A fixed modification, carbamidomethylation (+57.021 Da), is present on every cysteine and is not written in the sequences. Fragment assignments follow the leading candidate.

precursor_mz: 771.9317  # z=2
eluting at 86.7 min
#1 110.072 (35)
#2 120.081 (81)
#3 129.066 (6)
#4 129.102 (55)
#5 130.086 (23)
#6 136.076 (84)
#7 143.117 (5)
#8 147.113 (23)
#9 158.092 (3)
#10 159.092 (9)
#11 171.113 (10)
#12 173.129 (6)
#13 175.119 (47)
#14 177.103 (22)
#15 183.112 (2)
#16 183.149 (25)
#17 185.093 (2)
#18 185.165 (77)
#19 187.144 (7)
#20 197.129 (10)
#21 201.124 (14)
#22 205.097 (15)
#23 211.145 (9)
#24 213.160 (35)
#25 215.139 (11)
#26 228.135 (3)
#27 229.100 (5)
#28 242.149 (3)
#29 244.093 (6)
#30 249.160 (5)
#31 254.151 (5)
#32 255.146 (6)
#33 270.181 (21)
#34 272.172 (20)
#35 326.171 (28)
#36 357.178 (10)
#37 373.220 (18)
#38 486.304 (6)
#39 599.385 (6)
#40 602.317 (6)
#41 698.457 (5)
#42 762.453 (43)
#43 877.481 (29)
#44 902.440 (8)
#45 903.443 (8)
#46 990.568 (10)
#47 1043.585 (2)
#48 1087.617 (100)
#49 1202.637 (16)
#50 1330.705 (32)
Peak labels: 129.066: int. GA; 136.076: immonium Y; 143.117: int. LG-CO; 158.092: y1-NH3; 171.113: int. LG; 175.119: y1; 183.149: int. PI-CO; 185.165: a2; 187.144: int. IT-CO; 197.129: int. IT-H2O; 211.145: int. PI; 213.160: b2; 215.139: int. IT; 242.149: int. LGA; 244.093: int. GAD; 255.146: y2-NH3; 270.181: b3; 272.172: y2; 326.171: int. DPI; 357.178: int. LGAD; 373.220: y3; 486.304: y4; 599.385: y5; 602.317: int. PIDYL; 762.453: y6; 877.481: y7; 990.568: y8; 1087.617: y9; 1202.637: y10; 1330.705: y12
Suggested sequence: VLGADPIDYLITPR, 0.99
Mods: none
Theoretical neutral mass: 1541.8453 Da
Error: +2.3 ppm
Intensity explained: 68%
Backbone bonds with an ion: 12 of 13
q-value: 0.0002
Neutral mass: 1541.849 Da

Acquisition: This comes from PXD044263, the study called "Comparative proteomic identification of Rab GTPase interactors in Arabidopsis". The biological source of the sample is Arabidopsis thaliana. Recorded for this sample: strain: Col-0; material: roots; treatment: naphthyl acetic acid; dose: 5 µM; time: 3 days after treatment (17 days growth); medium: 0.3x Murashige and Skoog, 1% sucrose, liquid; extract: anti-GFP co-immunoprecipitation of crosslinked microsomes. Digested with trypsin. The data come from Q Exactive.